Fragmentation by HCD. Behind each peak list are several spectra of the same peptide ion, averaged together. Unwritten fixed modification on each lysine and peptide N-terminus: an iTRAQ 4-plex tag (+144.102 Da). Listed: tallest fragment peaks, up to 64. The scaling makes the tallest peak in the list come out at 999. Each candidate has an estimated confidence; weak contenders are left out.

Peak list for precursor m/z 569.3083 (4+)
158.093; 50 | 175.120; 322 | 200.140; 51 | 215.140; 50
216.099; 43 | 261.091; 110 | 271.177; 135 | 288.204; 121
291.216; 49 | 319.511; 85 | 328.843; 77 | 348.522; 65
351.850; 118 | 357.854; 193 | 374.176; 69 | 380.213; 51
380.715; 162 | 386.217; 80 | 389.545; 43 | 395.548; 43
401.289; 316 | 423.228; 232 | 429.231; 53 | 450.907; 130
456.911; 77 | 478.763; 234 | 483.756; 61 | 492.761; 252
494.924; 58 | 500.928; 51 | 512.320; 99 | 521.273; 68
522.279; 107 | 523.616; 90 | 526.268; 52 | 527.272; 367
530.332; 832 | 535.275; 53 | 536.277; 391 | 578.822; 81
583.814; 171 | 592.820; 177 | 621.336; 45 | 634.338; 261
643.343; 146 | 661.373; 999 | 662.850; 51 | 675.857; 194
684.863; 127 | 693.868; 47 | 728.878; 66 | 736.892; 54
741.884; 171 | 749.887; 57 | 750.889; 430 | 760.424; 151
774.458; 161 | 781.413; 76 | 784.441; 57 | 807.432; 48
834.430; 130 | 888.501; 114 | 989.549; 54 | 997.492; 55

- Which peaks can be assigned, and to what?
  y1 175.120, y2 288.204, y3 401.289, y4 530.332, y5 661.373, y6 774.458, y7 888.501, y8 989.549, b4 760.424, b4²⁺ 380.715, b6²⁺ 492.761, b6³⁺ 328.843, b7²⁺ 536.277, b7³⁺ 357.854, b8²⁺ 592.820, b8³⁺ 395.548, b9²⁺ 643.343, b9³⁺ 429.231, b10²⁺ 693.868, b11²⁺ 750.889, b11³⁺ 500.928, b12²⁺ 807.432, y1-NH3 158.093, y2-NH3 271.177, y4-H2O 512.320, b6-H2O²⁺ 483.756, b7-H2O²⁺ 527.272, b8-H2O²⁺ 583.814, b9-H2O²⁺ 634.338, b10-H2O²⁺ 684.863, b11-H2O²⁺ 741.884, internal LT 215.140, internal TN 216.099, internal ME 261.091, internal IME 374.176

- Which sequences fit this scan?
  NNKDSHSLTTNIMEILR
Assignment confidence: 99%
Lower-ranked matches: -

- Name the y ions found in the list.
  y1, y2, y3, y4, y5, y6, y7 and y8.

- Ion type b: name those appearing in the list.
  b4, b6, b7, b8, b9, b10, b11 and b12.

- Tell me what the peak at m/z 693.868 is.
  That peak, m/z 693.868, is b10²⁺: the first 10 residues (NNKDSHSLTT), charge 2+.